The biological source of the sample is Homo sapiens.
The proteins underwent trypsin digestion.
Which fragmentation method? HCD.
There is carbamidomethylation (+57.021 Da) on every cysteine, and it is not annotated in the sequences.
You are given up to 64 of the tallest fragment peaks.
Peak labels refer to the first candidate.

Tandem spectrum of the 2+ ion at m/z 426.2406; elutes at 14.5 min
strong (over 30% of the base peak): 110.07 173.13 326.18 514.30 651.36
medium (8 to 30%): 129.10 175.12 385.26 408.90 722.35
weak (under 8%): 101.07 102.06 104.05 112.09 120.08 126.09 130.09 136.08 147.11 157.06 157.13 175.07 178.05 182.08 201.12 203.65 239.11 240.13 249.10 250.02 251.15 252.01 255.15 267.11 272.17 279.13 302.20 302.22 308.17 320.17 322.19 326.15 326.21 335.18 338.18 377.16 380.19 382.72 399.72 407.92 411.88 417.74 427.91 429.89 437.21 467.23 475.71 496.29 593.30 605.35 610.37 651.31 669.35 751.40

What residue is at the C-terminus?
It is arginine (R).

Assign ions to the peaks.
y1 +R 175.12; y2 +P 272.17; y3 +I 385.26; y4 +E 514.30; y5 +H 651.36; y5^2+ 326.18; y6^2+ +I 382.72; b2 +SI 201.12; b3 +H 338.18; b4 +E 467.23; y2-NH3 255.15; y4-H2O 496.29; b3-H2O 320.17; a2 173.13; internal HE-CO 239.11; internal HE-H2O 249.10; internal IH 251.15; internal HE 267.11; internal IHE 380.19; immonium E 102.06; immonium H 110.07; immonium R-NH3 112.09

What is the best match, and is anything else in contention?
SIHEIPR (99%)

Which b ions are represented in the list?
b2, b3 and b4.

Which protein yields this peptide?
Nuclear receptor corepressor 1 (NCOR1, O75376), residues 1350 to 1356 (shared; other genes: 1).

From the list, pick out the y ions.
y1, y2, y3, y4, y5 and y6.